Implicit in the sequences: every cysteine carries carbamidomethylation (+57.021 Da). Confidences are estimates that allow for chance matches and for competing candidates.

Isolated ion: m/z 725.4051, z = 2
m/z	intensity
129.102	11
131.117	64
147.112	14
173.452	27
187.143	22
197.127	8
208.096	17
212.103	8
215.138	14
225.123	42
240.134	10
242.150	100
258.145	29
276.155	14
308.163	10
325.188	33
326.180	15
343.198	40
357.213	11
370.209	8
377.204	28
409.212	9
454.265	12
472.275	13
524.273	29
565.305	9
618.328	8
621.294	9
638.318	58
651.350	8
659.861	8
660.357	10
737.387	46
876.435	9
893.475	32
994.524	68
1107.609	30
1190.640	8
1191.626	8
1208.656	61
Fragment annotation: 129.102 y1-H2O, 147.112 y1, 187.143 int(TL-CO), 197.127 int(TL-H2O), 215.138 int(TL), 225.123 b2-NH3, 242.150 b2, 258.145 y2-H2O, 276.155 y2, 325.188 b3-H2O, 343.198 b3, 357.213 b6^2, 370.209 int(K(fo)VN), 377.204 y3, 472.275 int(TLTK(fo)), 524.273 y4, 621.294 y5-NH3, 638.318 y5, 659.861 y11-H2O^2, 660.357 y11-NH3^2, 737.387 y6, 893.475 y7, 994.524 y8, 1107.609 y9, 1190.640 y10-H2O, 1191.626 y10-NH3, 1208.656 y10
Plausible peptides:
1. LQTLTK(fo)VNFTEK	fairly confident
Chemical formula: C65H108N16O21 | Theoretical neutral mass: 1448.7875 Da | Error: +5.6 ppm | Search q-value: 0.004 | Source protein: Major outer membrane protein (HMPREF0397_1003, D5RCR8) | Taxon: Fusobacterium nucleatum | Neutral mass: 1448.796 Da | Stretches of unproven order: L1-Q2

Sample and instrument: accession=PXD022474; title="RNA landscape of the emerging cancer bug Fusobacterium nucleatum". The sample under study is from Fusobacterium nucleatum subsp. nucleatum ATCC 23726. The enzyme used for digestion was trypsin. Instrument used: Orbitrap Fusion. Fragmentation used: HCD.